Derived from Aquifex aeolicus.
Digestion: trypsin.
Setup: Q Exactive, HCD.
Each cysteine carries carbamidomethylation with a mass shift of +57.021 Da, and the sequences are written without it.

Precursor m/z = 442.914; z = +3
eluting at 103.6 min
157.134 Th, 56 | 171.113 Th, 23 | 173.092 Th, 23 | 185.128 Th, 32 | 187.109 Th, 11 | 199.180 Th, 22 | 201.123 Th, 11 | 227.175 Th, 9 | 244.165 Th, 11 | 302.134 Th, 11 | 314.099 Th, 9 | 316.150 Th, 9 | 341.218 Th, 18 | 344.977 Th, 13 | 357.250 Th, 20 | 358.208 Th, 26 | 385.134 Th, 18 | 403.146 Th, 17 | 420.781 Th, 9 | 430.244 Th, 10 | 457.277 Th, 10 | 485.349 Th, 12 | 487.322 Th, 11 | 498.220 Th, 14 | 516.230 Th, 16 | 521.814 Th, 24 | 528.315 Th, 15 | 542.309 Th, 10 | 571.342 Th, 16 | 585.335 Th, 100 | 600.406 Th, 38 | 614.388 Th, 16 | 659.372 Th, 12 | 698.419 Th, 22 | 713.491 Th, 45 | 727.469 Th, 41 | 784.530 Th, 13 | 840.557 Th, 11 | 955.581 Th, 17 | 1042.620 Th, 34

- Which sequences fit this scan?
  ESDAILLGAVGGPK
Estimated probability: 0.99

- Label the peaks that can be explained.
  244.165 y2, 358.208 y4, 457.277 y5, 528.315 y6, 585.335 y7, 698.419 y8, 403.146 b4, 516.230 b5, 314.099 b3-H2O, 385.134 b4-H2O, 498.220 b5-H2O, 341.218 internal LGAV

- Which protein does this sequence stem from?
  3-isopropylmalate dehydrogenase (leuB, O66607), residues 66 to 79.